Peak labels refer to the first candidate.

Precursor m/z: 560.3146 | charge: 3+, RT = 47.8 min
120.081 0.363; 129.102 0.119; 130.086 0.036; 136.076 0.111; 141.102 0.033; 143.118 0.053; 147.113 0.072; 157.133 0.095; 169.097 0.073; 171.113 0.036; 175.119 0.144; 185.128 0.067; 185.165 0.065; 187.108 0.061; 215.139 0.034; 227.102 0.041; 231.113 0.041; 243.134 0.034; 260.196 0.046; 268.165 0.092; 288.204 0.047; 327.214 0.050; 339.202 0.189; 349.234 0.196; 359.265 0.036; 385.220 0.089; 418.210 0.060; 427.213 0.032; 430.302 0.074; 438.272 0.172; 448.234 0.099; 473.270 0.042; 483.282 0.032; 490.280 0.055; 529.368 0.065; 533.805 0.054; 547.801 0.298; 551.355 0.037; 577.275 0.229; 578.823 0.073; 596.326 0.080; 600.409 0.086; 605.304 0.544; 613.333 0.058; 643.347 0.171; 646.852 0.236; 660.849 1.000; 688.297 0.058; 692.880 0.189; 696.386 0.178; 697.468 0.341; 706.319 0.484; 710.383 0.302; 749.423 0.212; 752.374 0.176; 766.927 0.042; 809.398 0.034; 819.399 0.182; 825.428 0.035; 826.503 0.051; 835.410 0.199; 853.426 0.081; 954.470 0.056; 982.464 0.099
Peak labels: 147.113 (y1 +K); 260.196 (y2 +I); 359.265 (y3 +V); 430.302 (y4 +A); 529.368 (y5 +V); 600.409 (y6 +A); 349.234 (y7^2 +P); 826.503 (y8 +E); 327.214 (b3 +RAV); 490.280 (b4 +Y); 605.304 (b5 +D); 752.374 (b6 +F); 853.426 (b7 +T); 427.213 (b7^2); 982.464 (b8 +E); 129.102 (y1-18); 130.086 (y1-17); 835.410 (b7-18); 418.210 (b7-18^2); 825.428 (a7); 954.470 (a8); 268.165 (internal-PAV); 339.202 (internal-PAVA); 438.272 (internal-PAVAV); 551.355 (internal-PAVAVI); 120.081 (imm. F); 136.076 (imm. Y)
Likeliest peptide: RAVYDFTEPAVAVIK
ID confidence: highly likely
Modified residues: none | Molecular formula: C78H123N19O22 | Monoisotopic mass: 1677.9090 Da | Mass error: +7.7 ppm | Share of listed intensity explained: 37% | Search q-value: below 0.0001 | Precursor neutral mass: 1677.922 Da

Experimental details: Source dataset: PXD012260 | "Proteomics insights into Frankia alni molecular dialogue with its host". Sample source (organism): Frankia alni ACN14a. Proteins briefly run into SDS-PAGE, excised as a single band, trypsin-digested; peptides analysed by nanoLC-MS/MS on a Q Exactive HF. Conditions of this sample: strain: ACN14a. The protease here was trypsin.